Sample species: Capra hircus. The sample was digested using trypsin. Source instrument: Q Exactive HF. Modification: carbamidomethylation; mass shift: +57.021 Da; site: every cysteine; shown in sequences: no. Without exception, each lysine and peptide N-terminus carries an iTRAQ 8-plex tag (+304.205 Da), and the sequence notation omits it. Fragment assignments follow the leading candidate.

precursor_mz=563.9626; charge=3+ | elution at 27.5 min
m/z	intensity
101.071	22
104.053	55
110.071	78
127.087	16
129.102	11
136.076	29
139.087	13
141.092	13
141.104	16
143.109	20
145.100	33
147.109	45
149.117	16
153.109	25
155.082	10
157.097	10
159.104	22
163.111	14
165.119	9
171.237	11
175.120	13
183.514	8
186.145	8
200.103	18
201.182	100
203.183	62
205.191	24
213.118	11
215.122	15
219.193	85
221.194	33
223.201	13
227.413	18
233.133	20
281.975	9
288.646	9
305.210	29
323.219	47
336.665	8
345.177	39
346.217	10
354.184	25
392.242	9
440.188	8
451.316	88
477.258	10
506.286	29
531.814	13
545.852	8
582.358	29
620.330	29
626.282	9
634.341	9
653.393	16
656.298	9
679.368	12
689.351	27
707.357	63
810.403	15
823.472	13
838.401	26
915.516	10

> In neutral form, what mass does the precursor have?
Subtract 1.00728 from the m/z and multiply the result by 3: 1688.866 Da.

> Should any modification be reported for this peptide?
No, nothing to report.

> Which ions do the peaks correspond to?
{"y1 +K": 451.316, "y2 +M": 582.358, "y3 +A": 653.393, "b1 +S": 392.242, "b2 +N": 506.286, "b3 +N": 620.330, "b4 +S": 707.357, "b5 +M": 838.401, "b4-H2O": 689.351, "a4": 679.368, "a5": 810.403, "imm(Q)": 101.071, "imm(M)": 104.053, "tag ion": 305.210}

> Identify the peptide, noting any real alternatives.
SNNSMAQAMK
Confidence: very high

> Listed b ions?
b1, b2, b3, b4 and b5.

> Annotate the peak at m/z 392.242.
The signal at m/z 392.242 is annotated b1: the first residue (S), charge 1+.

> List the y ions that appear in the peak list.
y1, y2 and y3.